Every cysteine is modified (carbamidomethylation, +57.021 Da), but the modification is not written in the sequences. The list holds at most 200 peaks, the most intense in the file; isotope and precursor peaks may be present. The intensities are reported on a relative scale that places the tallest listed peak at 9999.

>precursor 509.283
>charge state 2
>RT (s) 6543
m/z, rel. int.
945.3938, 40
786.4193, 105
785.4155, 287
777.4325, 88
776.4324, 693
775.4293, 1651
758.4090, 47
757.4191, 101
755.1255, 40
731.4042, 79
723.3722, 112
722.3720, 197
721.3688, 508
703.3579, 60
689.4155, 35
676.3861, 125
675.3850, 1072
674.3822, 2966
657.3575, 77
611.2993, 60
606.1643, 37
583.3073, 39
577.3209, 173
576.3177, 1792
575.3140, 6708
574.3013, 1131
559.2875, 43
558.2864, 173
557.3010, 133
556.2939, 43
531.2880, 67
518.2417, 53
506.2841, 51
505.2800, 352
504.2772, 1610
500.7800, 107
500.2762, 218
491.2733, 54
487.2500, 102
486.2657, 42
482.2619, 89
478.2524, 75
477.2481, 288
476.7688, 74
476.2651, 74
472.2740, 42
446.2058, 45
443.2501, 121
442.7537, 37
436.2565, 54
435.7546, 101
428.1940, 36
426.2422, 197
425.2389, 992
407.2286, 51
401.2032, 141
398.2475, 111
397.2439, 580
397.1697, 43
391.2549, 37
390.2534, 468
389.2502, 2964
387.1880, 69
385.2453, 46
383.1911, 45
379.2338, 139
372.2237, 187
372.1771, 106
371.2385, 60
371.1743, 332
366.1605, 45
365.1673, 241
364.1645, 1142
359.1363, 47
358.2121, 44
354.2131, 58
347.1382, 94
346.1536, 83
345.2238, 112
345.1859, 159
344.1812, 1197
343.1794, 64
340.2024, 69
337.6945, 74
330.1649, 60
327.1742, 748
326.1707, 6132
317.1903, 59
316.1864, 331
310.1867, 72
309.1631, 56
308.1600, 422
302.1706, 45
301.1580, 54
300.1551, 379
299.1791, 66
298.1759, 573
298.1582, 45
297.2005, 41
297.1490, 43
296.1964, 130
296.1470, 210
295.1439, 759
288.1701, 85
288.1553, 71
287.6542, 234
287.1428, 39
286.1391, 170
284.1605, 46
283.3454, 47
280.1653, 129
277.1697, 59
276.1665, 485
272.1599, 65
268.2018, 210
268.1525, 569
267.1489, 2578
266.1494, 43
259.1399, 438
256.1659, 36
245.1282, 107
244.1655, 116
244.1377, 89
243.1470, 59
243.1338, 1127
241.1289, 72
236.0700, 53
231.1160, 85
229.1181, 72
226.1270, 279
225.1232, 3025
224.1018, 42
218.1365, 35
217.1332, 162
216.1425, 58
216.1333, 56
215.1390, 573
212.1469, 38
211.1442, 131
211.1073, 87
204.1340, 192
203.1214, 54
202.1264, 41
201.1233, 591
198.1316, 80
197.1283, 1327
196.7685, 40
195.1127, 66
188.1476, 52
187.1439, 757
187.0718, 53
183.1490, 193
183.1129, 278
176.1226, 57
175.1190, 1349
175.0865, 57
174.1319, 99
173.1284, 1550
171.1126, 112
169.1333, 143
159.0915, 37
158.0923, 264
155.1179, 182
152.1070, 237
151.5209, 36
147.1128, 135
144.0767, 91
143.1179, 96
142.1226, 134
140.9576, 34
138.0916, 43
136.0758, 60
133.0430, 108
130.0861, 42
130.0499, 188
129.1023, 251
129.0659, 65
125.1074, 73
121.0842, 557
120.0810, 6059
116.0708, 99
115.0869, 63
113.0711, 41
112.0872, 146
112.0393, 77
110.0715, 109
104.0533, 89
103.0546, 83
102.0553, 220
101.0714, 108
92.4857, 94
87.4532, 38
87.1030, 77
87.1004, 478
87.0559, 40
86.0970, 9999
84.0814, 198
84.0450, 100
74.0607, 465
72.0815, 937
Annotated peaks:
y1+ +R	175.1190
y2+ +T	276.1665
y3+ +L	389.2502
y4+ +D	504.2772
y5+ +A	575.3140
y6+ +V	674.3822
y6++	337.6945
y7+ +T	775.4293
b1+ +[Acetyl]-S	130.0499
b2+ +L	243.1338
b3+ +T	344.1812
b4+ +V	443.2501
y1-NH3+	158.0923
y2-NH3+	259.1399
y3-H2O+	371.2385
y3-NH3+	372.2237
y4-H2O+	486.2657
y4-NH3+	487.2500
y5-H2O+	557.3010
y5-NH3+	558.2864
y6-NH3+	657.3575
y7-H2O+	757.4191
y7-NH3+	758.4090
y8-H2O++	435.7546
b2-H2O+	225.1232
b3-H2O+	326.1707
b4-H2O+	425.2389
b6-H2O+	611.2993
a1+	102.0553
a2+	215.1390
a3+	316.1864
precursor-H2O++	500.2762
internal-VA-CO	143.1179
internal-VA	171.1126
internal-TV-CO	173.1284
internal-TV-H2O	183.1129
internal-AD	187.0718
internal-TV	201.1233
internal-DL	229.1181
internal-TVA	272.1599
internal-VAD	286.1391
internal-ADL	300.1551
internal-DLT	330.1649
internal-LTVA	385.2453
internal-TVAD	387.1880
internal-ADLT	401.2032
imm V	72.0815
imm T	74.0607
imm L/I	86.0970
imm R-NH3	112.0872
imm L/I 13C	87.1004
internal-TV-CO 13C	174.1319
y1+ 13C	176.1226
internal-TV 13C	202.1264
a2+ 13C	216.1425
b2-H2O+ 13C	226.1270
b2+ 13C	244.1377
y2+ 13C	277.1697
internal-VAD 13C	287.1428
internal-ADL 13C	301.1580
a3+ 13C	317.1903
b3-H2O+ 13C	327.1742
b3+ 13C	345.1859
y3+ 13C	390.2534
y3+ 13C2	391.2549
b4-H2O+ 13C	426.2422
y8-H2O++ 13C	436.2565
precursor-H2O++ 13C	500.7800
y4+ 13C	505.2800
y4+ 13C2	506.2841
y5-NH3+ 13C	559.2875
y5+ 13C	576.3177
y5+ 13C2	577.3209
y6+ 13C	675.3850
y6+ 13C2	676.3861
y7+ 13C	776.4324
y7+ 13C2	777.4325
Ranked matches:
- [Acetyl]-SLTVADLTR: 0.99
Mods: acetylation on the N-terminus | Cleavages seen: 8 of 8 | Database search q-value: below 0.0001 | Protein: UTP--glucose-1-phosphate uridylyltransferase (LOC127355046, A0A8P4GLJ1) | Residues: 2-10 | Species: Dicentrarchus labrax | Residues the ladder does not order: none
Apparently also in the isolation window: FFFPLCGK (2+, m/z 508.26): y1+ 147.1128, y2+ 204.1340, b2+ 295.1439, y3+ 364.1645, y4+ 477.2481, y5+ 574.3013, y6+ 721.3688

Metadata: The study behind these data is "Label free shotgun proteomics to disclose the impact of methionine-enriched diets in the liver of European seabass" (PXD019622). The sample analysed here came from Dicentrarchus labrax. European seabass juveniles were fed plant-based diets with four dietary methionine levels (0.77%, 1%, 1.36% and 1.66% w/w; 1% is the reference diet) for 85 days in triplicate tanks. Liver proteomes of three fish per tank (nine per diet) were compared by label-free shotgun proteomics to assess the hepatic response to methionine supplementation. The sample: material: liver; time: 85 days of feeding. Digestion protease: trypsin. Measured on Q Exactive.